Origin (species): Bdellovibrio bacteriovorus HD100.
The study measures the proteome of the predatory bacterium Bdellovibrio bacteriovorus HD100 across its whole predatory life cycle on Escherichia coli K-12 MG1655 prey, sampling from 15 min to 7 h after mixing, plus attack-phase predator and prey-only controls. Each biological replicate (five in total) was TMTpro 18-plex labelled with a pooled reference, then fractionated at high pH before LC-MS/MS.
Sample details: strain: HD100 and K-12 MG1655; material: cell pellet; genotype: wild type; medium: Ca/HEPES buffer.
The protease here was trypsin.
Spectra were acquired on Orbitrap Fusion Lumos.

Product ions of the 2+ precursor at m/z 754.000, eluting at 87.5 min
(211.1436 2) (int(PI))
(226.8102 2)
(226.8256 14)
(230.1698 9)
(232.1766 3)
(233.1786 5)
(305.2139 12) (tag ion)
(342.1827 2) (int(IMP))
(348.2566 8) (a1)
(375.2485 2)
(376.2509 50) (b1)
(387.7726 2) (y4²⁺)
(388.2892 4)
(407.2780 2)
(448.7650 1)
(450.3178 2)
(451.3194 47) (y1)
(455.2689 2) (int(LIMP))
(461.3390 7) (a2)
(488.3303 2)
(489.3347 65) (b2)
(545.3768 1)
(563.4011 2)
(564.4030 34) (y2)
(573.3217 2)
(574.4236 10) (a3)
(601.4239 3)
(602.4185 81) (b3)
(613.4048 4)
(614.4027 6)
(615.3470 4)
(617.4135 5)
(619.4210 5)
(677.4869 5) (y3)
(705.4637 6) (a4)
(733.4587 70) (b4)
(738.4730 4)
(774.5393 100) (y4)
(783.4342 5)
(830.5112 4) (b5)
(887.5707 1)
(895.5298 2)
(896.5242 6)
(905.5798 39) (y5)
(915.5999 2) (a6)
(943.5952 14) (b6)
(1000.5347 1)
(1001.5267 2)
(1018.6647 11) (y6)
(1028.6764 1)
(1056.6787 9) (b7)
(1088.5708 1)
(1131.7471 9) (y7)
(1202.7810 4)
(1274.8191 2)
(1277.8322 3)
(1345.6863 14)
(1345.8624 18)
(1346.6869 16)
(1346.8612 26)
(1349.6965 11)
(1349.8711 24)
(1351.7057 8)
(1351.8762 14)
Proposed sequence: [TMTpro]-ALIMPILK[TMTpro]
Assignment confidence: 99%
Modified residues: a TMTpro tag on the N-terminus and a TMTpro tag on K8
Formula: C59[13C]14H129N11[15N]4O15S
Bond coverage: 7 of 7
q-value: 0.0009
Protein match: BLUF domain-containing protein (Bd0763, Q6MPS8)
Residues: 125-132
Measured neutral mass: 1505.985 Da
Order not shown by the fragments: none